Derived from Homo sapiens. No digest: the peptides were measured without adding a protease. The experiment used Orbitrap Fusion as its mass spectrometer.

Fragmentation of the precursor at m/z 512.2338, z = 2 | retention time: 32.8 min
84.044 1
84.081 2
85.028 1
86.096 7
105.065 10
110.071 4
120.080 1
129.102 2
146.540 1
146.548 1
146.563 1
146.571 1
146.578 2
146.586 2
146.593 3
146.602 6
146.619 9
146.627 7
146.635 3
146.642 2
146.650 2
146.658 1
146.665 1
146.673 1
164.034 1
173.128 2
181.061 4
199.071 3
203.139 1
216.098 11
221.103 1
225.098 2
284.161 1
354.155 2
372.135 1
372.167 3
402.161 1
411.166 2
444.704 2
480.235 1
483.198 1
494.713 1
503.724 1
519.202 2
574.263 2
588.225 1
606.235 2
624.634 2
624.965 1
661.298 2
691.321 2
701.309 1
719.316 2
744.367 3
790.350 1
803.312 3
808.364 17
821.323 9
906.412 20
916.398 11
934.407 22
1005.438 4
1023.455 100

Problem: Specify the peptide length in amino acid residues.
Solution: The peptide is 9 residues long.

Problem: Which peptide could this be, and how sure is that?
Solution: SQFSHM(+15.99)SLA, 0.99

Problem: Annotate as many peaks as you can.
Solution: 84.044 Imm-Q-NH3 | 86.096 Imm-L/I | 110.071 Imm-H | 120.080 Imm-F | 199.071 b2-NH3 | 203.139 y2 | 216.098 b2 | 354.155 internal FSH-H2O | 372.135 internal SHM(+15.99) | 372.167 internal FSH | 402.161 b7-H2O++ | 411.166 b7++ | 480.235 precursor-CH4SO++ | 519.202 internal FSHM(+15.99) | 574.263 y5 | 661.298 y6 | 744.367 y7-CH4SO | 790.350 y7-H2O | 803.312 b7-H2O | 808.364 y7 | 821.323 b7 | 906.412 a8 | 916.398 b8-H2O | 934.407 b8 | 1023.455 precursor

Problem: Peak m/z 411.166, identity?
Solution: That's b7++ at m/z 411.166, in other words the first 7 residues (SQFSHMS), charge 2+.

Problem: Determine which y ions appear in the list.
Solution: y2, y5, y6 and y7.

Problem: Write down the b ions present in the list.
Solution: b2, b7 and b8.

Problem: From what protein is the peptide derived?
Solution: R3H domain-containing protein 1 (R3HDM1, Q15032), residues 546 to 554.